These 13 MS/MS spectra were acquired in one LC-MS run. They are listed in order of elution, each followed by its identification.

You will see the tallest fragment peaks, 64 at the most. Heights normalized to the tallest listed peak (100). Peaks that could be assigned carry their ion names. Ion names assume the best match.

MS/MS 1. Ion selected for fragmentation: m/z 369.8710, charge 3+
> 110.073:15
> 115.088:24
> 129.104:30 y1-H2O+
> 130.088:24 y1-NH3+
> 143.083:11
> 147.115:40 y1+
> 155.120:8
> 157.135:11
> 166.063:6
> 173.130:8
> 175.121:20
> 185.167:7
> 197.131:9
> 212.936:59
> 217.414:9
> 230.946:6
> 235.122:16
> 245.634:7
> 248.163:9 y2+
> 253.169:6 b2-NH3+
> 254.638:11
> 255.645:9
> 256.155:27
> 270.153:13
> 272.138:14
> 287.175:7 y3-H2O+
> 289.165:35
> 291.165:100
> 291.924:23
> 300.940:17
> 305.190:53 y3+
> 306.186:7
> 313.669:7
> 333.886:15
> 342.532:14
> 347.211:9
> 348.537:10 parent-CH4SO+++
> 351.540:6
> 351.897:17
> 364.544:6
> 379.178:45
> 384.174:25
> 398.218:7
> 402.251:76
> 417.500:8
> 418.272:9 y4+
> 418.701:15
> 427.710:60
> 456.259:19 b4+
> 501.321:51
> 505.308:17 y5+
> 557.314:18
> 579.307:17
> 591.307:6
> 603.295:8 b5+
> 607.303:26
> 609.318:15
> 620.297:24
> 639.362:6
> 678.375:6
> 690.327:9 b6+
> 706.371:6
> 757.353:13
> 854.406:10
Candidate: LREGM[+15.9949]SIGTK
Match probability: 90%
Mass error: +14.2 ppm
Species: Leuconostoc gelidum

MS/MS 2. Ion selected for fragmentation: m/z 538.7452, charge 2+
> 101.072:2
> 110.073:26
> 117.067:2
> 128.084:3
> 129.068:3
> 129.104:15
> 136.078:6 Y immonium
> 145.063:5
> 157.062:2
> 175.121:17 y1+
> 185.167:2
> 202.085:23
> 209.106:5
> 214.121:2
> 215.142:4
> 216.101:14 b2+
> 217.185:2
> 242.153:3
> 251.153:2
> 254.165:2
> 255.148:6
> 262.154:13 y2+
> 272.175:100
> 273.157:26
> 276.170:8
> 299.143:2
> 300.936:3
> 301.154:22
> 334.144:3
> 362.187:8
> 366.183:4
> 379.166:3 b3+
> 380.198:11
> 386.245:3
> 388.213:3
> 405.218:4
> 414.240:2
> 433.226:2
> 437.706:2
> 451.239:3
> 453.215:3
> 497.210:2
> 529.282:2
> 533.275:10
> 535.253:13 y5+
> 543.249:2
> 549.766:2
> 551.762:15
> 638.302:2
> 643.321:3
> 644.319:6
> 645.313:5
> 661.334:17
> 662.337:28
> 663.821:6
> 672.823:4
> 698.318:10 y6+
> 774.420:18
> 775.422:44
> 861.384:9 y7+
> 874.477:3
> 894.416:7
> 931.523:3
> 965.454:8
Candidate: TNYYSADSR
Match probability: 90%
Mass error: +17.4 ppm
Species: Leuconostoc gelidum
Probable co-eluting peptide: SGGVIQQETR [z=2] - b2+ 145.063, b3+ 202.085, y2+ 276.170, b4+ 301.154, b5+ 414.240, y4+ 533.275, y5+ 661.334, y6+ 774.420

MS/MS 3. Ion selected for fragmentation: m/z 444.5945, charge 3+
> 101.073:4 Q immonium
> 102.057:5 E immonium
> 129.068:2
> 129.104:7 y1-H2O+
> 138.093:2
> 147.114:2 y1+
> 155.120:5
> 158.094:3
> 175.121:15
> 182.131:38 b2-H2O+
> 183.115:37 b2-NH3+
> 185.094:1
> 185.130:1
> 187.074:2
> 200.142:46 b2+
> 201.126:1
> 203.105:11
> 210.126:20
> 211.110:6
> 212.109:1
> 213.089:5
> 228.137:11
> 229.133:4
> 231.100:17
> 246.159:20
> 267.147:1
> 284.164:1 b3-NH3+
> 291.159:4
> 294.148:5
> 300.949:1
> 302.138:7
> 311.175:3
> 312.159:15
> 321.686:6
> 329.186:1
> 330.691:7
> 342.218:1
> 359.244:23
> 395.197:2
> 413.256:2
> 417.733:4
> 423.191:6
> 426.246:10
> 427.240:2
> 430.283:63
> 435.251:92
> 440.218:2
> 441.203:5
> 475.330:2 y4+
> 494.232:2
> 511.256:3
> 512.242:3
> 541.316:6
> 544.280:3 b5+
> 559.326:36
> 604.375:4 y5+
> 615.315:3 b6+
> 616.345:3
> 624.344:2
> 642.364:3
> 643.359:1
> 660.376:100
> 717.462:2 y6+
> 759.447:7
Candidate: KATQDALESLKK
Match probability: 99%
Mass error: +12.0 ppm
Species: Leuconostoc gelidum
Probable co-eluting peptide: QVTEALAR [z=2] - y1+ 175.121, b2+ 228.137, y2+ 246.159, b3+ 329.186, y3+ 359.244, y4+ 430.283, y5+ 559.326, y6+ 660.376, y7+ 759.447

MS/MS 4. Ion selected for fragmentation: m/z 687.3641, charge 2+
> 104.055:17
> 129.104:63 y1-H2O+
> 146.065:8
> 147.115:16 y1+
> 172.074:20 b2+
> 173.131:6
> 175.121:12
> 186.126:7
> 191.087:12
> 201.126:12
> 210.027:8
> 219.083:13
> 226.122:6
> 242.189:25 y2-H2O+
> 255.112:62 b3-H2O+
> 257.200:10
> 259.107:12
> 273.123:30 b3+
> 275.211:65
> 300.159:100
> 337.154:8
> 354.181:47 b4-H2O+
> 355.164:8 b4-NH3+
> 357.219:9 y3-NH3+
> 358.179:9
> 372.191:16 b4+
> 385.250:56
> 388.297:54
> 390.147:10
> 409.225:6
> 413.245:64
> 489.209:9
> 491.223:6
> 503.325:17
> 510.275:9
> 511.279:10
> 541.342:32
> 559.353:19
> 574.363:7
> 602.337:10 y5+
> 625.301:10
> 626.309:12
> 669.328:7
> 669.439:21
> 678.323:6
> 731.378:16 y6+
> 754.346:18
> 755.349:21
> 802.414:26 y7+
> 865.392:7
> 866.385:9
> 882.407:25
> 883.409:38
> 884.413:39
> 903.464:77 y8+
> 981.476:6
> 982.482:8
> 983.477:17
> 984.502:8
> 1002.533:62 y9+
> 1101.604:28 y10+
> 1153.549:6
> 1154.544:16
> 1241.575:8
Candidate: NGTVVTAENNNIK
Match probability: 99%
Mass error: +13.8 ppm
Probable co-eluting peptide: MSGNVQEDTYAR [z=2] - y1+ 175.121, b2+ 219.083, b4+ 390.147, y3+ 409.225, y4+ 510.275, y5+ 625.301, y6+ 754.346, y7+ 882.407, y8+ 981.476

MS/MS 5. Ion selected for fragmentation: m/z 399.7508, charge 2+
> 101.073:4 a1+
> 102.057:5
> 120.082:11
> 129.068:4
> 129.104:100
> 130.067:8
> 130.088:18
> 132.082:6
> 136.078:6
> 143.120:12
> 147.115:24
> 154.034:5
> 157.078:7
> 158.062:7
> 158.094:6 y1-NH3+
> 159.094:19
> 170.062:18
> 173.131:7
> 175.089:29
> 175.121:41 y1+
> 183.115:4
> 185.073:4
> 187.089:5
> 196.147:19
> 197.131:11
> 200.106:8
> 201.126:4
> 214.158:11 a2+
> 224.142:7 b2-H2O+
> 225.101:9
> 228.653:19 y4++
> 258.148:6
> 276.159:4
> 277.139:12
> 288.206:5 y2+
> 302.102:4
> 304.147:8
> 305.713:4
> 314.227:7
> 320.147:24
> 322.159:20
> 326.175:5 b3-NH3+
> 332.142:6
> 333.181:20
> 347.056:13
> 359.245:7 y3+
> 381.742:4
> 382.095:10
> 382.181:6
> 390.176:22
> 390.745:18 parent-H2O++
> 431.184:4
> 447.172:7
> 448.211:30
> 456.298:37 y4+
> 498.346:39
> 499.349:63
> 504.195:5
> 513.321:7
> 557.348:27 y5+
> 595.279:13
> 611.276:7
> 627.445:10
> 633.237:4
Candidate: QITPAIR
Match probability: 99%
Mass error: +13.9 ppm
Species: Leuconostoc gelidum

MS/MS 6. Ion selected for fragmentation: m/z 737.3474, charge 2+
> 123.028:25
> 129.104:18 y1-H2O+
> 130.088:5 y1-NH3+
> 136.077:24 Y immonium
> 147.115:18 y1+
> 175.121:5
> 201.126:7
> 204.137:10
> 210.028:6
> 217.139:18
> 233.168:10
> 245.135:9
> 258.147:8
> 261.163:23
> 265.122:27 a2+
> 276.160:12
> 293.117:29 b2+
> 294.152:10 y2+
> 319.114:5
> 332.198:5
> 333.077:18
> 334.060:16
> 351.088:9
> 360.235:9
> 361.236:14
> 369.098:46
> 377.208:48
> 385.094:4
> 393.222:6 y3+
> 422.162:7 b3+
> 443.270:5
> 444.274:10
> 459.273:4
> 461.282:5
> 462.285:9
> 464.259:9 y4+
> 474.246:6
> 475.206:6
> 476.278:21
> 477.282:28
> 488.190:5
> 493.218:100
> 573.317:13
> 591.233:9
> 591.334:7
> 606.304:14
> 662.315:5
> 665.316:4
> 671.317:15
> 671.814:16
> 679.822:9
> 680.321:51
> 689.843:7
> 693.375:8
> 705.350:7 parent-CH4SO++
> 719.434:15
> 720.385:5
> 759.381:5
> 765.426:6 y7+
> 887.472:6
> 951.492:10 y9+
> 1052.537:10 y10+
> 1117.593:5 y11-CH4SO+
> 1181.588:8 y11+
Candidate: YEETGESTLAVM[+15.9949]K
Match probability: 90%
Mass error: +6.6 ppm

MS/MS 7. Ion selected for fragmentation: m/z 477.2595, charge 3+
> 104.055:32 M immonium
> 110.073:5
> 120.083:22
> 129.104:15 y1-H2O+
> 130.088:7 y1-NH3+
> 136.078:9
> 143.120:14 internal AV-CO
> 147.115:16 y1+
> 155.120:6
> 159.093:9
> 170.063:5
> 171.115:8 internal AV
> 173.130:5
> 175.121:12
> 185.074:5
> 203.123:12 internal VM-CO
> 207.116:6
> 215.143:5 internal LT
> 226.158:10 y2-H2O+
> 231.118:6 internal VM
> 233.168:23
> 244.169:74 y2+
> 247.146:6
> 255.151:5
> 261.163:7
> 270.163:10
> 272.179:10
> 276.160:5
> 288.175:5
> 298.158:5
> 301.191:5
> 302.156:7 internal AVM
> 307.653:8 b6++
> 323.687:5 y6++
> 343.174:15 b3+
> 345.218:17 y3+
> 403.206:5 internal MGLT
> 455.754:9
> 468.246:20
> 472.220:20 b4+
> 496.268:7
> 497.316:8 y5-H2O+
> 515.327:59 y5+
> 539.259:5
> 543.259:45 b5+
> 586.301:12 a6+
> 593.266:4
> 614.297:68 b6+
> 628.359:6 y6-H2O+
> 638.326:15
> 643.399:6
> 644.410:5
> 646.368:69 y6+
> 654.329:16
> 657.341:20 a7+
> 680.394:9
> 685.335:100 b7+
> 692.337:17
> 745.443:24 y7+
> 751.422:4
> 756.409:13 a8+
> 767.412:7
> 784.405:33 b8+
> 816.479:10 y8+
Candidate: RADEAAAVMGLTPK
Match probability: 99%
Mass error: +12.0 ppm

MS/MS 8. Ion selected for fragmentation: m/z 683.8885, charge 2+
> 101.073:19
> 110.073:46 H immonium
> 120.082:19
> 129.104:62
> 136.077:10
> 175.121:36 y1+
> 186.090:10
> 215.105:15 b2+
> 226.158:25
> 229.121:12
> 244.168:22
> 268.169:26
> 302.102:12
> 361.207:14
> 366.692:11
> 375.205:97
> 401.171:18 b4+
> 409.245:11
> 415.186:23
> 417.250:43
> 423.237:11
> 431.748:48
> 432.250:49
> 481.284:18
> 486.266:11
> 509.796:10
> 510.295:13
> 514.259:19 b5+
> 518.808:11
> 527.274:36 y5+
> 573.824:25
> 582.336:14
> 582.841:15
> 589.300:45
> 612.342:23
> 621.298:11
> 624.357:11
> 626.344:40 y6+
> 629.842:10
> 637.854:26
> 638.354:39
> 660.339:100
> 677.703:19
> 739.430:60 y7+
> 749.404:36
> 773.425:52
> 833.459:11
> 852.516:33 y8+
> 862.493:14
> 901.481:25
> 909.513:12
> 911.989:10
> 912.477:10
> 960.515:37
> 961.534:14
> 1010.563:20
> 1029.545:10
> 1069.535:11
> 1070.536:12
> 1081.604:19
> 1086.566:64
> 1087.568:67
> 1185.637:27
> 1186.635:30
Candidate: VDADLIIVGAHSR picked at isotope +1
Match probability: 90%
Probable co-eluting peptide: KPDLSAHLVGQQIAGDLER [z=3] - b2+ 226.158, y3+ 417.250, y5+ 589.300, b6+ 612.342, y6+ 660.339, b7+ 749.404, y7+ 773.425, b8+ 862.493, y8+ 901.481, y9+ 1029.545, y10+ 1086.566, y11+ 1185.637

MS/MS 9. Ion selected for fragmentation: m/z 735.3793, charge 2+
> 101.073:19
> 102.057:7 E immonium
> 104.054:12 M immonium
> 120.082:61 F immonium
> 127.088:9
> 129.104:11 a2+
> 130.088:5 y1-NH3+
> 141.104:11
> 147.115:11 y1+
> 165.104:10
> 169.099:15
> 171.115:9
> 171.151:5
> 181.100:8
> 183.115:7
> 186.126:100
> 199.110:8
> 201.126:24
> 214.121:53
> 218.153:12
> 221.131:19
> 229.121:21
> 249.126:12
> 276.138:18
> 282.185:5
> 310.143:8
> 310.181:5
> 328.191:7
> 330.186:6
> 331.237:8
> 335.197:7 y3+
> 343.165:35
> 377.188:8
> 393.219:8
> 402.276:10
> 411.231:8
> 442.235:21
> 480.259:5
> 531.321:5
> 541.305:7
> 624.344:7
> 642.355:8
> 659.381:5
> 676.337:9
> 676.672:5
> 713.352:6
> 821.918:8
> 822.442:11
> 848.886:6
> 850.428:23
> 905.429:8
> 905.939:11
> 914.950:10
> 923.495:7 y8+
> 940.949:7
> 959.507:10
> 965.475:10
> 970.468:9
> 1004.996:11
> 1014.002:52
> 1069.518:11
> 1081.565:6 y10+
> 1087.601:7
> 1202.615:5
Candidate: VGMTSAAQEFITSK
Match probability: 90%
Mass error: +14.2 ppm
Species: Leuconostoc gelidum

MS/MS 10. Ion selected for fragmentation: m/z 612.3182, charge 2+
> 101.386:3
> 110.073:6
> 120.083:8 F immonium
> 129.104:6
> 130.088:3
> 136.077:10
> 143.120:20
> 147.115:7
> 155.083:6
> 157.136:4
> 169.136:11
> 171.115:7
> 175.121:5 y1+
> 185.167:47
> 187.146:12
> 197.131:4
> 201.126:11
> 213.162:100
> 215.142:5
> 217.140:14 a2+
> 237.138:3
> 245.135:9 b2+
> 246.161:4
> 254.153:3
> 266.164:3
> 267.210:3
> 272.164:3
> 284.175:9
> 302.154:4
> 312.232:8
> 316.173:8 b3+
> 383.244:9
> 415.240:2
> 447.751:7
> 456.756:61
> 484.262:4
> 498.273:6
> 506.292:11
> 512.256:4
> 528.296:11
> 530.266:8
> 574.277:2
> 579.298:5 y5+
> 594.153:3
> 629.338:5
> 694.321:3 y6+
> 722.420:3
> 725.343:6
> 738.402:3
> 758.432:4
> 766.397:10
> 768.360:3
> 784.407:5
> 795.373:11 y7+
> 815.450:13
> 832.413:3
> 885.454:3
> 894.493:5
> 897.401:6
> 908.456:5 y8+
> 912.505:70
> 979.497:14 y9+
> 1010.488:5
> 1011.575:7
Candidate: IMAITDFAADR
Match probability: 90%
Mass error: +16.5 ppm
Probable co-eluting peptide: LVVPGFIDVHK [z=2] - y1+ 147.115, b2+ 213.162, y2+ 284.175, b3+ 312.232, y3+ 383.244, y4+ 498.273, y6+ 758.432, y7+ 815.450, y8+ 912.505, y9+ 1011.575

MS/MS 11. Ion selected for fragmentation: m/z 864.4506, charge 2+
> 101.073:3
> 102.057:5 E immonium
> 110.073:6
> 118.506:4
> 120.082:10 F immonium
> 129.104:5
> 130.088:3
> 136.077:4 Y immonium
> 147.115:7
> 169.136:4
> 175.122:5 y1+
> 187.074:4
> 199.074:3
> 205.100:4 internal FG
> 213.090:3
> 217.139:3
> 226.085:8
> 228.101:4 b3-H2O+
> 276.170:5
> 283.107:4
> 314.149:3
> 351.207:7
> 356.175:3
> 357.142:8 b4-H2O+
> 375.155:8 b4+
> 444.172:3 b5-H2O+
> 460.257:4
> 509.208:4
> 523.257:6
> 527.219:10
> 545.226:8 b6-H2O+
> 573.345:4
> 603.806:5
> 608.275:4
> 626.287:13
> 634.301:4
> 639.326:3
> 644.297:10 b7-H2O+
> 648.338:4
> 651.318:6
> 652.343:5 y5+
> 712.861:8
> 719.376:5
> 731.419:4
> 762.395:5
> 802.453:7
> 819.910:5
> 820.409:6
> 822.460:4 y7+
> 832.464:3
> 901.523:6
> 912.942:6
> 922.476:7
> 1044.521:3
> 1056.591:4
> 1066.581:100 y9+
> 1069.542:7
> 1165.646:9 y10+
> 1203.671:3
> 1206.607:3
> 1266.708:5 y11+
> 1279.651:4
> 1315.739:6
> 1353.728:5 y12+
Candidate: SGTESTVPFGLYNSIR
Match probability: 90%
Mass error: +19.7 ppm
Species: Leuconostoc gelidum

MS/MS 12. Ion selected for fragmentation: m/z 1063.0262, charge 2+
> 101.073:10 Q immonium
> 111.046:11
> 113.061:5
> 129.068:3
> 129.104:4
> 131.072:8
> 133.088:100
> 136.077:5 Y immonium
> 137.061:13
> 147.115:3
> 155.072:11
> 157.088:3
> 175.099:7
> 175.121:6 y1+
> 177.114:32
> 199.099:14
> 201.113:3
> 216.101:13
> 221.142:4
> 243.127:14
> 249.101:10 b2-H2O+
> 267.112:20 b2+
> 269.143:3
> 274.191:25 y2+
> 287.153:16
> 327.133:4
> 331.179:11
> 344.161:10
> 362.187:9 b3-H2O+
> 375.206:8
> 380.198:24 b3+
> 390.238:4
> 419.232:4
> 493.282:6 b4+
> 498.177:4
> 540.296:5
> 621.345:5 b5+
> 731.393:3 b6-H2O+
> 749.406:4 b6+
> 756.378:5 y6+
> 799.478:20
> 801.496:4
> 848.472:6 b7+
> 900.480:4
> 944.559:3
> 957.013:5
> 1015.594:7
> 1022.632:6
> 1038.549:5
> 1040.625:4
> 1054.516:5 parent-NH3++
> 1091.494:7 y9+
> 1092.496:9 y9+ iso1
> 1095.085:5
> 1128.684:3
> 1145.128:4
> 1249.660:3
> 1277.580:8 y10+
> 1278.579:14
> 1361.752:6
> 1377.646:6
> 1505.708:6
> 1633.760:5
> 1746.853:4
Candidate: EHLLQQVWGYDYFGDVR
Match probability: 99%
Mass error: +14.7 ppm
Species: Leuconostoc gelidum

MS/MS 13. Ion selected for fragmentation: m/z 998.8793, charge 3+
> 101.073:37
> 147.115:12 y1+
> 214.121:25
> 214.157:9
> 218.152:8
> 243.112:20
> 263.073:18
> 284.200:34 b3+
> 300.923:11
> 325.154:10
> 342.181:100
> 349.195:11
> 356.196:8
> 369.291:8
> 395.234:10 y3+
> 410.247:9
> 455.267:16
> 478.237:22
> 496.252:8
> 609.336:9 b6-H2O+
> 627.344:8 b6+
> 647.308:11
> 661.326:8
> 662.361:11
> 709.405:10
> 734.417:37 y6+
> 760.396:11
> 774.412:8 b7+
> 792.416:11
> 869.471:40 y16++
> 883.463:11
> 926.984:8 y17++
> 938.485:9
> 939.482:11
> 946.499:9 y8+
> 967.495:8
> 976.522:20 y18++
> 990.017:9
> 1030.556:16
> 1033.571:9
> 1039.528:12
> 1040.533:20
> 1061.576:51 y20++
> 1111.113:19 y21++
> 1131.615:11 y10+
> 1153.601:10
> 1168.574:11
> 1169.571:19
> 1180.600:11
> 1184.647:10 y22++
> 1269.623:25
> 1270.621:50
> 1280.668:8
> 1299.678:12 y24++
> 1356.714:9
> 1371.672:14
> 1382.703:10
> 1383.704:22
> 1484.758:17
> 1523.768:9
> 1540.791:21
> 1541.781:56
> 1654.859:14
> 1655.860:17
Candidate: LGIIDDFVGIVDPATLSHGKPDPEIFTK
Match probability: 90%
Mass error: +13.7 ppm
Probable co-eluting peptide: VNQIGTLTETFEAIEMAK [z=2] - b2+ 214.121, y2+ 218.152, b3+ 342.181, y3+ 349.195, b4+ 455.267, y4+ 478.237, y6+ 662.361, y9+ 1039.528, y10+ 1168.574, y11+ 1269.623, y12+ 1382.703

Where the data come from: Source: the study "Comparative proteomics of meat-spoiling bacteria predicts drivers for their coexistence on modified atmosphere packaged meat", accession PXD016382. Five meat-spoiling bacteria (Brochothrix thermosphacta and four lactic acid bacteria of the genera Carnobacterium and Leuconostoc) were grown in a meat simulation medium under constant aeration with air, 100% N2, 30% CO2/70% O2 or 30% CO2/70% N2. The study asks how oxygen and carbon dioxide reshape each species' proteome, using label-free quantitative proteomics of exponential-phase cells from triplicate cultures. Conditions of this sample: material: bacterial cells; medium: meat simulation medium; time: exponential growth phase. Digested with trypsin. The peptide ions were fragmented by HCD; the mass spectrometer was Q Exactive HF-X.